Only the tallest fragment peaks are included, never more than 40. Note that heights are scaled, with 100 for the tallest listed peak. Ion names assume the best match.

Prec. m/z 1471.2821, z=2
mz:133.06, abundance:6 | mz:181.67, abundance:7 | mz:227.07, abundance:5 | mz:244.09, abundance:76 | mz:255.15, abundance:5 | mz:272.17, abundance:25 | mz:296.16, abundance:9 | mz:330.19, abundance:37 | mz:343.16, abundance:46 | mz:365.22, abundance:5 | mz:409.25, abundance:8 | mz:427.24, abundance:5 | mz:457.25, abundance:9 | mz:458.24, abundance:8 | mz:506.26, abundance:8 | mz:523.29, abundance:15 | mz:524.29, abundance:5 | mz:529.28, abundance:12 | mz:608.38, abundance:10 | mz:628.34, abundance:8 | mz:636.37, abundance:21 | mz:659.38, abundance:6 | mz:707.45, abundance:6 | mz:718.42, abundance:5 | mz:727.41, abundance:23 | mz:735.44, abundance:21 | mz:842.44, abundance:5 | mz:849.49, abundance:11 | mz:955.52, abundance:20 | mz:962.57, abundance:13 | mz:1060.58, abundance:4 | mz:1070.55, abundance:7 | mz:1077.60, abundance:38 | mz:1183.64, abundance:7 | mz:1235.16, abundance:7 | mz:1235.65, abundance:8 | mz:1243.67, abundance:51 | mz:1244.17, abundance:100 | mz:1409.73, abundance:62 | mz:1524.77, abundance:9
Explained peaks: y2 +PR 272.17, y4 +GE 458.24, y5 +A 529.28, y6 +V 628.34, y7 +V 727.41, y8 +D 842.44, y9 +L 955.52, y10 +D 1070.55, y11 +I 1183.64, y13 +PE 1409.73, y14 +D 1524.77, y23++ 1243.67, b2 +DQ 244.09, b3 +V 343.16, y2-NH3 255.15, y23-NH3++ 1235.16, b2-NH3 227.07, int. PPT 296.16, int. IPPT 409.25, int. PPTLN 523.29, int. PPTLNL 636.37, y23++ M+1 1244.17
Candidates, best first: {"DQVIPPTLNLVNLDPEIDLDVVAGEPR": "probable"}
Modified residues: none
Calculated mass: 2940.5444 Da
Backbone bonds with an ion: 14 of 26
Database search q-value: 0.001
Organism: Mycobacterium tuberculosis
Neutral mass: 2940.550 Da
Residues whose order the peaks leave open: D1-Q2, P5-L13, P15-E16, G24-E25, P26-R27

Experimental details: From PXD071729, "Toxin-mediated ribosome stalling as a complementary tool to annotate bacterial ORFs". The origin of the sample is Mycobacterium tuberculosis H37Rv. Cleavage enzyme: trypsin. Note that the instrument was Orbitrap Eclipse.